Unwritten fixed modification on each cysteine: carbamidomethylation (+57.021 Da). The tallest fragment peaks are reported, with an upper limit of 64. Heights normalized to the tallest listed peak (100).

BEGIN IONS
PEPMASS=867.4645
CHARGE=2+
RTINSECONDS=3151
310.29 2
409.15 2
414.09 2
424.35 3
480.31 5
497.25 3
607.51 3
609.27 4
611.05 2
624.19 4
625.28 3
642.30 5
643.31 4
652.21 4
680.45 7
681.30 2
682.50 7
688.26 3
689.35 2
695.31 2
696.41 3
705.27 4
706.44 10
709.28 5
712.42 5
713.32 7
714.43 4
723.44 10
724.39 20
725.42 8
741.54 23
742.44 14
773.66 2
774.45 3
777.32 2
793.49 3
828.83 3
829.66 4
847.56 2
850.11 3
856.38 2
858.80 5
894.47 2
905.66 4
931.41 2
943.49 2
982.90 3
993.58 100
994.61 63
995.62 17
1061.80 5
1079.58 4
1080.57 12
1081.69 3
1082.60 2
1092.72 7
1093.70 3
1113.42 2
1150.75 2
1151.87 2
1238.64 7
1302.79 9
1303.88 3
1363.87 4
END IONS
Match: STENPLVPAIHEALSR (fairly confident)
PTMs: none
Calculated mass: 1732.9108 Da
Precursor mass error: +2.1 ppm
Intensity explained: 59%
Bond coverage: 4 of 15
Fragment assignments: 712.42 y6 | 993.58 y9 | 1092.72 y10 | 1302.79 y12 | 642.30 b6 | 741.54 b7 | 695.31 y6-NH3 | 723.44 b7-H2O | 724.39 b7-NH3 | 713.32 a7 | 725.42 b7-NH3 M+1 | 742.44 b7 M+1 | 994.61 y9 M+1 | 1093.70 y10 M+1 | 1303.88 y12 M+1

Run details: This one is from Cutibacterium granulosum DSM 20700. Peptides were generated by digestion with trypsin. Fragment spectra were generated by CID and measured on Orbitrap Fusion Lumos. MS2 resolution: low (0.5 m/z tolerance).